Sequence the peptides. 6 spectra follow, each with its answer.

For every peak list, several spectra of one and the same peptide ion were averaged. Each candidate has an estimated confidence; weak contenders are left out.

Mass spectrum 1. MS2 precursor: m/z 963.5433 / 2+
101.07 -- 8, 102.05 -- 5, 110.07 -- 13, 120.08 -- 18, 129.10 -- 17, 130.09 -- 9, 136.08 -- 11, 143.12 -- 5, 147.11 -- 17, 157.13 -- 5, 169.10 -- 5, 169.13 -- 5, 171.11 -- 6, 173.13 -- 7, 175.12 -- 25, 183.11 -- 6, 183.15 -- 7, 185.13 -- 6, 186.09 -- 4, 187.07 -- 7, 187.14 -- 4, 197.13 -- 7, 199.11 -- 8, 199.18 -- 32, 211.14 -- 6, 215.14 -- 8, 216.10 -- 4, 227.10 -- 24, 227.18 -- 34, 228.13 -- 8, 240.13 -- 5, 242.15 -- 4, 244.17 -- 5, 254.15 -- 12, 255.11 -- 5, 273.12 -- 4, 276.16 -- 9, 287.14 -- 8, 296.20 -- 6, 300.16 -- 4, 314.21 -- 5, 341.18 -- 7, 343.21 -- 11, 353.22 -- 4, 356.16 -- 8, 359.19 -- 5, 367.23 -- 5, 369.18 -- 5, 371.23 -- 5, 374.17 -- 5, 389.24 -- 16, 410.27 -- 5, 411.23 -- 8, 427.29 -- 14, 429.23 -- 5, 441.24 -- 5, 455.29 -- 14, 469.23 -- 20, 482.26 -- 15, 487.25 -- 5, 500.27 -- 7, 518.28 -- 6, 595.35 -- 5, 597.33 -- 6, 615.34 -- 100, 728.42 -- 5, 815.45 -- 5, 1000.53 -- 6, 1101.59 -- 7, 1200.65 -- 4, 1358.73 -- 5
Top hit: LLDILSAVTGQSIPELEK (0.99)
Mods: none; Calculated mass: 1925.0721 Da; From protein: Tryptophan--tRNA ligase (trpS, P00954)
Assignments:
- 147.11: y1
- 276.16: y2
- 389.24: y3
- 518.28: y4
- 615.34: y5
- 728.42: y6
- 815.45: y7
- 1000.53: y9
- 1101.59: y10
- 1200.65: y11
- 1358.73: y13
- 227.18: b2
- 455.29: b4
- 129.10: y1-H2O
- 130.09: y1-NH3
- 371.23: y3-H2O
- 500.27: y4-H2O
- 597.33: y5-H2O
- 199.18: a2
- 314.21: a3
- 427.29: a4
- 143.12: internal-AV-CO
- 171.11: internal-AV
- 183.15: internal-IP-CO
- 186.09: internal-GQ
- 199.11: internal-PE-CO
- 211.14: internal-IP
- 216.10: internal-QS
- 227.10: internal-PE
- 255.11: internal-GQS-H2O
- 273.12: internal-GQS
- 287.14: internal-TGQ
- 359.19: internal-SAVT
- 374.17: internal-TGQS
- 429.23: internal-DILS
- 469.23: internal-PELE
- 101.07: imm(Q)
- 102.05: imm(E)

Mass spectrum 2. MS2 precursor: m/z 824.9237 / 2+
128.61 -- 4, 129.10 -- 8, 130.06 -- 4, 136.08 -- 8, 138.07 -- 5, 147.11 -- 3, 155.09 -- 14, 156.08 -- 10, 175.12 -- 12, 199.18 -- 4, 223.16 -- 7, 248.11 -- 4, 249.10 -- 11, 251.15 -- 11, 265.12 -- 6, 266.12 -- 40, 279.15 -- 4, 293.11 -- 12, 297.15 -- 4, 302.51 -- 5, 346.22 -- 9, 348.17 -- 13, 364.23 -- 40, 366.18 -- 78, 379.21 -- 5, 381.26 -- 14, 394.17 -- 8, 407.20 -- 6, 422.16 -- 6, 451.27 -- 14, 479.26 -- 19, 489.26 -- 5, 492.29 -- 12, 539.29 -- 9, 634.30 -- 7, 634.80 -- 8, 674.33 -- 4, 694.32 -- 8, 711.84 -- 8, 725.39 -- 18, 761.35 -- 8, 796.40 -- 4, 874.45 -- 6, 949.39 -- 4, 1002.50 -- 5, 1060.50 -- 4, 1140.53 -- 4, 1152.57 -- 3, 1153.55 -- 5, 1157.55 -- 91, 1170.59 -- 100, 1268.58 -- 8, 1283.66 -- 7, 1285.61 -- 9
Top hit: LDHLPAQLSGGEQQR (0.99)
Mods: none; Calculated mass: 1647.8329 Da; From protein: Uncharacterized ABC transporter ATP-binding protein YbbA (ybbA, P0A9T8)
Assignments:
- 175.12: y1
- 674.33: y6
- 761.35: y7
- 874.45: y8
- 1002.50: y9
- 1170.59: y11
- 1283.66: y12
- 366.18: b3
- 479.26: b4
- 1152.57: y11-H2O
- 1153.55: y11-NH3
- 348.17: b3-H2O
- 451.27: a4
- 297.15: internal-PAQ

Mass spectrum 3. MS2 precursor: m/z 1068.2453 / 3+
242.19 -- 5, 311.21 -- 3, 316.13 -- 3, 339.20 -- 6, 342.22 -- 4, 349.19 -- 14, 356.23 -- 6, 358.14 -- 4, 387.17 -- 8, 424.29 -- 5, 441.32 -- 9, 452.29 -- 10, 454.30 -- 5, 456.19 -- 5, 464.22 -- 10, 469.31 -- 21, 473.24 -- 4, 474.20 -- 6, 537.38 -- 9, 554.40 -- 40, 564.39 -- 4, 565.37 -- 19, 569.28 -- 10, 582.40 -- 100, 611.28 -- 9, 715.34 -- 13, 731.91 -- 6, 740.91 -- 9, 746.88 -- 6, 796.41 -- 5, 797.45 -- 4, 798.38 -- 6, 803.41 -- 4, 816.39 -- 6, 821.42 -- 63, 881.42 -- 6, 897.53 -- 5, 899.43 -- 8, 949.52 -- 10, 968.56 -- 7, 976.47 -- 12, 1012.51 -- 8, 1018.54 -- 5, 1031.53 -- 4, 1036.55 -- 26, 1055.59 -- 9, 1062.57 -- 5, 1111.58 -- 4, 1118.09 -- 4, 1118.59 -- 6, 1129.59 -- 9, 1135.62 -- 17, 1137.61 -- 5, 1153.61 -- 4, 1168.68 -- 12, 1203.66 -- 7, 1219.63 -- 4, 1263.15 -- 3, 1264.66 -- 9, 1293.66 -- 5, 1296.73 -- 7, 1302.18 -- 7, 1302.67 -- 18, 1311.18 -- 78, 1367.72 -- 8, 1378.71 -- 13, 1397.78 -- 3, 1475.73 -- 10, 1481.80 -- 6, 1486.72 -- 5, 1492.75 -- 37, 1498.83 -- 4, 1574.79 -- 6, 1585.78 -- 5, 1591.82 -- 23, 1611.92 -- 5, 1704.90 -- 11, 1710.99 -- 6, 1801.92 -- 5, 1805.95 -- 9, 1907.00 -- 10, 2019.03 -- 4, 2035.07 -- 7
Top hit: KLNLIPSMASIQTTLVNNEVSKPLFDMAK (0.99)
Mods: none; Calculated mass: 3201.7141 Da; From protein: Protein YdgA (ydgA, P77804)
Assignments:
- 349.19: y3
- 464.22: y4
- 611.28: y5
- 821.42: y7
- 949.52: y8
- 1036.55: y9
- 1135.62: y10
- 1264.66: y11
- 1378.71: y12
- 1492.75: y13
- 746.88: y13²⁺
- 1591.82: y14
- 796.41: y14²⁺
- 1704.90: y15
- 1805.95: y16
- 1907.00: y17
- 2035.07: y18
- 1118.09: y20²⁺
- 1153.61: y21²⁺
- 1311.18: y24²⁺
- 1367.72: y25²⁺
- 242.19: b2
- 356.23: b3
- 469.31: b4
- 582.40: b5
- 897.53: b8
- 968.56: b9
- 1055.59: b10
- 1168.68: b11
- 1296.73: b12
- 1397.78: b13
- 1498.83: b14
- 1611.92: b15
- 1710.99: b16
- 803.41: y7-H2O
- 1018.54: y9-H2O
- 1118.59: y10-NH3
- 1475.73: y13-NH3
- 1574.79: y14-NH3
- 1302.18: y24-H2O²⁺
- 1302.67: y24-NH3²⁺
- 339.20: b3-NH3
- 452.29: b4-NH3
- 564.39: b5-H2O
- 565.37: b5-NH3
- 1481.80: b14-NH3
- 740.91: b14-H2O²⁺
- 441.32: a4
- 554.40: a5
- 1062.57: precursor-NH3³⁺
- 316.13: internal-PSM
- 358.14: internal-NNE
- 387.17: internal-PSMA
- 454.30: internal-LNLI
- 473.24: internal-PLFD
- 474.20: internal-PSMAS

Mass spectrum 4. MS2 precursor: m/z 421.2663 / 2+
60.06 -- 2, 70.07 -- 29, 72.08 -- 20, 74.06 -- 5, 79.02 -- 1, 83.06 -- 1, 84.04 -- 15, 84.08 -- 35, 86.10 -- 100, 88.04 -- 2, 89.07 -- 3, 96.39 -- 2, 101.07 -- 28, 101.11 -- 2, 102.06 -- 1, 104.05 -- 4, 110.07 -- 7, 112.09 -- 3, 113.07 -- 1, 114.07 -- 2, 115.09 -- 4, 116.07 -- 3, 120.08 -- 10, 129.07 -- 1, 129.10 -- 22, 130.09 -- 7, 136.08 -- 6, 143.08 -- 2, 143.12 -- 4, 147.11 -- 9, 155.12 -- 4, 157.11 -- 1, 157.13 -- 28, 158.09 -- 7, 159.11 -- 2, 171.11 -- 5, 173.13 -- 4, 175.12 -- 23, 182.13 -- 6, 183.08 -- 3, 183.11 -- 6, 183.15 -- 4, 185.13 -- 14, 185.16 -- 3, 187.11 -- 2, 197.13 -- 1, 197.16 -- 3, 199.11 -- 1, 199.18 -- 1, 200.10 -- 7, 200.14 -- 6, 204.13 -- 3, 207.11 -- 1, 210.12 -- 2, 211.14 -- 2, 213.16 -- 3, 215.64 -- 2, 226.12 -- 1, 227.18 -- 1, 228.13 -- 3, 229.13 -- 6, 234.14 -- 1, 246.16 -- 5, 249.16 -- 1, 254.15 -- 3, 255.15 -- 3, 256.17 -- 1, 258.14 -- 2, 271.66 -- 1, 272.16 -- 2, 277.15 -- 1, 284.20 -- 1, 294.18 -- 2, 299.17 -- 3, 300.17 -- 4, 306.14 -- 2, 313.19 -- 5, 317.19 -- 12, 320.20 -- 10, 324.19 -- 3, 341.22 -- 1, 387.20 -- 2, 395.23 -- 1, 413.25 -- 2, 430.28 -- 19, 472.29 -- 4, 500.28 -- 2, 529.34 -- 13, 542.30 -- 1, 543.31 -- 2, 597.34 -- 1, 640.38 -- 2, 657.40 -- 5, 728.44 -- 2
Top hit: LAQVLAAR (0.99)
Mods: none; Calculated mass: 840.5181 Da
Assignments:
- 175.12: y1
- 246.16: y2
- 317.19: y3
- 430.28: y4
- 215.64: y4²⁺
- 529.34: y5
- 657.40: y6
- 728.44: y7
- 185.13: b2
- 313.19: b3
- 157.11: y1-H2O
- 158.09: y1-NH3
- 229.13: y2-NH3
- 300.17: y3-NH3
- 413.25: y4-NH3
- 640.38: y6-NH3
- 395.23: b4-NH3
- 157.13: a2
- 115.09: internal-AA-CO
- 143.08: internal-AA
- 185.16: internal-VL-CO
- 200.10: internal-AQ
- 200.14: internal-QV-CO
- 213.16: internal-VL
- 228.13: internal-QV
- 256.17: internal-LAA
- 284.20: internal-VLA
- 299.17: internal-AQV
- 341.22: internal-QVL
- 72.08: imm(V)
- 84.04: imm(Q-NH3)
- 86.10: imm(L/I)
- 101.07: imm(Q)
- 112.09: imm(R-NH3)

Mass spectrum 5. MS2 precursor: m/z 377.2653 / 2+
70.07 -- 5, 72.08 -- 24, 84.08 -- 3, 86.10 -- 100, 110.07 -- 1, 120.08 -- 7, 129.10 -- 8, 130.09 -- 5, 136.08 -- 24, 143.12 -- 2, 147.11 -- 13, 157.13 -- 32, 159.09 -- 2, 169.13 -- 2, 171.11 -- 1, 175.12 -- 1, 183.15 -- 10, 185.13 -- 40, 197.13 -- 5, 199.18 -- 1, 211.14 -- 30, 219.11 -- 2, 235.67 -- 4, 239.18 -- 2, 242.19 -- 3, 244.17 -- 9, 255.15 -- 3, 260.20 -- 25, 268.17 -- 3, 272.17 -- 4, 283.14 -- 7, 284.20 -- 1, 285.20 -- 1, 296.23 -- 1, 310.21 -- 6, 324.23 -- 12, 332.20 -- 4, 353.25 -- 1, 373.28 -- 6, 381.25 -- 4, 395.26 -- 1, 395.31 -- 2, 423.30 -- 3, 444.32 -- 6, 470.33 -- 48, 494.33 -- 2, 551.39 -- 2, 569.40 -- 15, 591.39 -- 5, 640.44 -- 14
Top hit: LAVPLIK (0.99)
Mods: none; Calculated mass: 752.5160 Da; From protein: Glucose-1-phosphate thymidylyltransferase 1 (rfbA, P37744)
Assignments:
- 147.11: y1
- 260.20: y2
- 373.28: y3
- 470.33: y4
- 235.67: y4²⁺
- 569.40: y5
- 285.20: y5²⁺
- 640.44: y6
- 185.13: b2
- 284.20: b3
- 381.25: b4
- 494.33: b5
- 129.10: y1-H2O
- 130.09: y1-NH3
- 242.19: y2-H2O
- 157.13: a2
- 353.25: a4
- 143.12: internal-AV-CO
- 169.13: internal-VP-CO
- 171.11: internal-AV
- 183.15: internal-PL-CO
- 197.13: internal-VP
- 211.14: internal-PL
- 268.17: internal-AVP
- 310.21: internal-VPL
- 324.23: internal-PLI
- 423.30: internal-VPLI
- 70.07: imm(P)
- 72.08: imm(V)
- 84.08: imm(K-NH3)
- 86.10: imm(L/I)

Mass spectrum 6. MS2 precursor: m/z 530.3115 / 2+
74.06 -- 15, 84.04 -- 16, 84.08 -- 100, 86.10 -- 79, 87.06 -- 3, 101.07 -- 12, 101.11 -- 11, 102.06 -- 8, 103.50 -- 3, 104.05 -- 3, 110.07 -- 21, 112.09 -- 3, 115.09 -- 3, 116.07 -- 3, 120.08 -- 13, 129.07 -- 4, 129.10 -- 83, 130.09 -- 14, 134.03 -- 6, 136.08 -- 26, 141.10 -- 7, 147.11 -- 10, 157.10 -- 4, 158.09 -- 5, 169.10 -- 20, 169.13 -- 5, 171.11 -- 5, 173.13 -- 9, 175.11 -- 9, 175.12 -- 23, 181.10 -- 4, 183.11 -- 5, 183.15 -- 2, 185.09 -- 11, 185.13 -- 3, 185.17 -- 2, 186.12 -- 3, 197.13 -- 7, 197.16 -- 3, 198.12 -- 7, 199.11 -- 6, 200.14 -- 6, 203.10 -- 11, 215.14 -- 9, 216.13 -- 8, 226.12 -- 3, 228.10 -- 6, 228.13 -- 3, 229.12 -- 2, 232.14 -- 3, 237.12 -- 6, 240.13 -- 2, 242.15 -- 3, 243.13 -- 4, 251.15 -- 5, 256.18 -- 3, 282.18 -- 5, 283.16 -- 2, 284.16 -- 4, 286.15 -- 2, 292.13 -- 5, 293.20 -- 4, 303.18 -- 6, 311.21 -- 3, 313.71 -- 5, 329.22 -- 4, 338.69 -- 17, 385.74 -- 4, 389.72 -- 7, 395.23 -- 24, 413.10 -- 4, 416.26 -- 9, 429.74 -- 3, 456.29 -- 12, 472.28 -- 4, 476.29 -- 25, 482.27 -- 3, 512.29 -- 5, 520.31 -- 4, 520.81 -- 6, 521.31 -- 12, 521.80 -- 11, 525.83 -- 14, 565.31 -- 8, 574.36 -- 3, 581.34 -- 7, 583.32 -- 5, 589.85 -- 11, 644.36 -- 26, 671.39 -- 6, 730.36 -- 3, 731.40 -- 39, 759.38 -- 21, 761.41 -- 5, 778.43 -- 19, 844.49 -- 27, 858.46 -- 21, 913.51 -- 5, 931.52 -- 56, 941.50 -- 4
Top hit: KSISDIIAGR (0.99)
Mods: none; Calculated mass: 1058.6084 Da; From protein: Phospho-2-dehydro-3-deoxyheptonate aldolase, Tyr-sensitive (aroF, P00888)
Assignments:
- 175.12: y1
- 232.14: y2
- 303.18: y3
- 731.40: y7
- 844.49: y8
- 931.52: y9
- 216.13: b2
- 329.22: b3
- 644.36: b6
- 158.09: y1-NH3
- 286.15: y3-NH3
- 913.51: y9-H2O
- 198.12: b2-H2O
- 199.11: b2-NH3
- 311.21: b3-H2O
- 101.11: a1
- 521.31: precursor-H2O²⁺
- 521.80: precursor-NH3²⁺
- 242.15: internal-IAG
- 84.08: imm(K-NH3)
- 86.10: imm(L/I)
- 112.09: imm(R-NH3)

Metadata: This sample is of Escherichia coli origin. The fragmentation method was HCD.